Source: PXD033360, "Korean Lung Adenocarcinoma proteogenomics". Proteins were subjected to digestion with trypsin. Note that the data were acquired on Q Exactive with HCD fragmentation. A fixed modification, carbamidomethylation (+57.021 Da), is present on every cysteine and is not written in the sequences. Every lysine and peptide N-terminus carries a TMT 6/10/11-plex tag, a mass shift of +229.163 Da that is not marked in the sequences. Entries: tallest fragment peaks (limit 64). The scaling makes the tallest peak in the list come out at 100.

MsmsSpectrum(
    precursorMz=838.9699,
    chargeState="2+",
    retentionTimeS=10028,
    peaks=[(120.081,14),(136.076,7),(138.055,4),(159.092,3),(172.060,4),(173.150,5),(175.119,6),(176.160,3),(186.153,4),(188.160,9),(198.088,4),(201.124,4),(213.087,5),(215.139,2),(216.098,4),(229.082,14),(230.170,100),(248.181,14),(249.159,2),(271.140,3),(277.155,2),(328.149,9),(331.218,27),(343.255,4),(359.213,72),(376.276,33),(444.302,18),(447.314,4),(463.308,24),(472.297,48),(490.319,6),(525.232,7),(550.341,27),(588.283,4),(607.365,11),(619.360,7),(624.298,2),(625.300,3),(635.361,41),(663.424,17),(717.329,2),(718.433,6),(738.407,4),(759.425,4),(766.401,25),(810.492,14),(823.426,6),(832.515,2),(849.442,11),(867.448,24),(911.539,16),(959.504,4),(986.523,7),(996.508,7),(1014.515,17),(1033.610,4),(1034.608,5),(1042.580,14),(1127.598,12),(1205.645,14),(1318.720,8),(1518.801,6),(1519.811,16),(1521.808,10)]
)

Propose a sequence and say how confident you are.
EIYMTFLSSK
Conf.: very high

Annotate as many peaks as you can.
120.081 -> imm. F, 136.076 -> imm. Y, 201.124 -> internal LS, 230.170 -> intact tag, 249.159 -> internal IY-CO, 277.155 -> internal IY, 331.218 -> a(1)+, 359.213 -> b(1)+, 376.276 -> y(1)+, 444.302 -> a(2)+, 463.308 -> y(2)+, 472.297 -> b(2)+, 550.341 -> y(3)+, 607.365 -> a(3)+, 635.361 -> b(3)+, 663.424 -> y(4)+, 738.407 -> a(4)+, 766.401 -> b(4)+, 810.492 -> y(5)+, 849.442 -> b(5)-H2O+, 867.448 -> b(5)+, 911.539 -> y(6)+, 986.523 -> a(6)+, 996.508 -> b(6)-H2O+, 1014.515 -> b(6)+, 1042.580 -> y(7)+, 1127.598 -> b(7)+, 1205.645 -> y(8)+, 1318.720 -> y(9)+

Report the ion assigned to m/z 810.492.
m/z: 810.492 | Ion: y(5)+ | Description: the last 5 residues (FLSSK), charge 1+

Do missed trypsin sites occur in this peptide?
Count: 0.

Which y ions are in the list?
y1, y2, y3, y4, y5, y6, y7, y8 and y9.

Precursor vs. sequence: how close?
The calculated m/z comes out at 838.9703, for an error of -0.5 ppm.